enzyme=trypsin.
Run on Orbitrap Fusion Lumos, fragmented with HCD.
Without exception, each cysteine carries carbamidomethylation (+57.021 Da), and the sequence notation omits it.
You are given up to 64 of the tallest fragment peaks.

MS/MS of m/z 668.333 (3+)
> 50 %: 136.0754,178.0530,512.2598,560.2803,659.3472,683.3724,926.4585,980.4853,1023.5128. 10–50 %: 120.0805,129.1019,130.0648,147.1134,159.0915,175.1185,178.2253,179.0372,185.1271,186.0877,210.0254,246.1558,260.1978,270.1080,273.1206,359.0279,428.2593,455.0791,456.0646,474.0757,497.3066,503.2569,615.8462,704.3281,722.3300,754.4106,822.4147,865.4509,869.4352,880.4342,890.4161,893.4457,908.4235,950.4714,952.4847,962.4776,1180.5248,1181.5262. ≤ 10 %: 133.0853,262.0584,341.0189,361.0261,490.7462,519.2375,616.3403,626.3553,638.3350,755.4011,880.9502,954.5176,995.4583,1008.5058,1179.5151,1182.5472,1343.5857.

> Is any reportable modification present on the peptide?
Yes, a heavy SILAC label on R4 and a heavy SILAC label on R19.

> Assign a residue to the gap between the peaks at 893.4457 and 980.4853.
Spacing 87.0396 -> serine (S), residue mass 87.0320.

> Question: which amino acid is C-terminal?
Arginine (R).

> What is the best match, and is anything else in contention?
  GWLR(+10)DPSASPGDAGEQAIR(+10) (confidence 99%)

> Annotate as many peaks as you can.
159.0915 = imm W; 185.1271 = y1; 270.1080 = internal PGD; 490.7462 = b9++; 497.3066 = y4; 503.2569 = y10-H2O++; 512.2598 = y10++; 626.3553 = y5; 638.3350 = b5; 683.3724 = y6; 754.4106 = y7; 822.4147 = b7; 869.4352 = y8; 893.4457 = b8; 926.4585 = y9; 952.4847 = a9; 962.4776 = b9-H2O; 980.4853 = b9; 1023.5128 = y10

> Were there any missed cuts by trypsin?
No missed sites.